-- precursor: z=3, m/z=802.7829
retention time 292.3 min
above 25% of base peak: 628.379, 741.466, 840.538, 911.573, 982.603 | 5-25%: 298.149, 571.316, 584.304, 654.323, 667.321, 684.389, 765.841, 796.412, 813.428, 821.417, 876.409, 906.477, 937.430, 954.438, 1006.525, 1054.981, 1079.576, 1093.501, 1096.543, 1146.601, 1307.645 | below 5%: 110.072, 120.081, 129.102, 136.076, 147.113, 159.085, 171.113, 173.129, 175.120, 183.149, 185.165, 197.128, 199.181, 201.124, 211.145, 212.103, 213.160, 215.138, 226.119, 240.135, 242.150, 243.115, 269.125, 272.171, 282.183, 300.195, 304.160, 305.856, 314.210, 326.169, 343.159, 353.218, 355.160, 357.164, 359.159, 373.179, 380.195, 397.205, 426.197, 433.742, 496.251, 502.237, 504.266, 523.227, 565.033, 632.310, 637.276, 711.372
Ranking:
1. LVSAAELEGPEAASVAAVLPSLVGR 99%
Elemental formula: C106H180N28O35
Calculated mass: 2405.3166 Da
Backbone bonds with an ion: 12 of 24
Observed mass: 2405.327 Da
Peaks accounted for: internal VA at 171.113; internal SL-CO at 173.129; y1 at 175.120; internal LP-CO at 183.149; a2 at 185.165; internal SL at 201.124; internal LP at 211.145; b2 at 213.160; internal VAA at 242.150; b3-H2O at 282.183; b3 at 300.195; b4-H2O at 353.218; internal GPEA at 355.160; internal SAAE at 359.159; b6 at 571.316; y6 at 628.379; b7 at 684.389; y7 at 741.466; b8 at 813.428; y8 at 840.538; y9 at 911.573; y10 at 982.603; b11 at 1096.543; b14-H2O at 1307.645

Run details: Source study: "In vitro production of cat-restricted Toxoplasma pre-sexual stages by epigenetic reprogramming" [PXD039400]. Species listed for the study: Homo sapiens and Toxoplasma gondii RH. Conditions of this sample: strain: RH AP2XII-1 mAID / AP2XI-2 mAID; material: infected human foreskin fibroblast cells; genotype: AP2XII-1 and AP2XI-2 conditional double knockdown (auxin-inducible degron); treatment: indole-3-acetic acid (AP2 depletion); time: 48 h; medium: DMEM with 10% fetal bovine serum. Enzyme used for proteolysis: trypsin. The spectra were recorded on Q Exactive HF.